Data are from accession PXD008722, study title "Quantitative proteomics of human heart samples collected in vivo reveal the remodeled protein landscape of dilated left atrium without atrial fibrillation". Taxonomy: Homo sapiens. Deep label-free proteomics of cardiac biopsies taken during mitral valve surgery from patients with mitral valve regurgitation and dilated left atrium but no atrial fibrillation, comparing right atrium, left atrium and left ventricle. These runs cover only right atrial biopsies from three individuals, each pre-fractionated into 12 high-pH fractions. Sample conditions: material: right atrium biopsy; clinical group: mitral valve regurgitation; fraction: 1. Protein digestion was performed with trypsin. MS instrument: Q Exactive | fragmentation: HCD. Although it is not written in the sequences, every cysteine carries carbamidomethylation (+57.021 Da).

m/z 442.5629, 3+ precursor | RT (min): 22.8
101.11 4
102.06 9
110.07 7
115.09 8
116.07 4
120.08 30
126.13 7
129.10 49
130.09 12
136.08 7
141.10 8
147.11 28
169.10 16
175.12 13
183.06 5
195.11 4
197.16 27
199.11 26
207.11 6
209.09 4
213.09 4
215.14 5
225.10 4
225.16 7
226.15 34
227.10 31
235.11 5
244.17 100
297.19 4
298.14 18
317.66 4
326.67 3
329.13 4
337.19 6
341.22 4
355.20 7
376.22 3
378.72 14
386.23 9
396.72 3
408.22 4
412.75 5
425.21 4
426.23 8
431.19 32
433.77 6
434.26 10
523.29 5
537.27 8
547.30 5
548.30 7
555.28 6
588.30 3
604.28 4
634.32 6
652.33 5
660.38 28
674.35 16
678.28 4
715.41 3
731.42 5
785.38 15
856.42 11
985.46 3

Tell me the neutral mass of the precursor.
A neutral mass of 1324.667 Da follows from (m/z − 1.00728) × 3.

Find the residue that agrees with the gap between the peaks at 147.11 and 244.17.
The residue mass of proline (P) is 97.05, which matches the gap of 97.06.

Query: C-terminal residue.
K, that is, lysine.

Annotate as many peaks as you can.
101.11 -> immonium K; 102.06 -> immonium E; 120.08 -> immonium F; 129.10 -> y1-H2O; 130.09 -> y1-NH3; 141.10 -> int. AP-CO; 147.11 -> y1; 169.10 -> int. AP; 199.11 -> a2; 209.09 -> b2-H2O; 213.09 -> int. DP; 226.15 -> y2-H2O; 227.10 -> b2; 244.17 -> y2; 297.19 -> int. APK; 298.14 -> b3; 317.66 -> b6-H2O^2; 326.67 -> b6^2; 337.19 -> int. PKE-H2O; 355.20 -> int. PKE; 426.23 -> int. EAPK; 431.19 -> int. PAFD; 523.29 -> b5; 634.32 -> b6-H2O; 652.33 -> b6; 674.35 -> y6; 785.38 -> y7-H2O

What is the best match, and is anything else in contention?
PEAPKEPAFDPK
ID confidence: secure, 99%

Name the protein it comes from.
Myosin light chain 4 (MYL4, P12829), residues 31 to 42.

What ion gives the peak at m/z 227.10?
The peak at m/z 227.10 belongs to b2, i.e. the first 2 residues (PE), charge 1+.

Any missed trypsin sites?
Count: 1. Location: after K5.

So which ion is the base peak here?
The annotation at m/z 244.17 is y2, which stands for the last 2 residues (PK), charge 1+.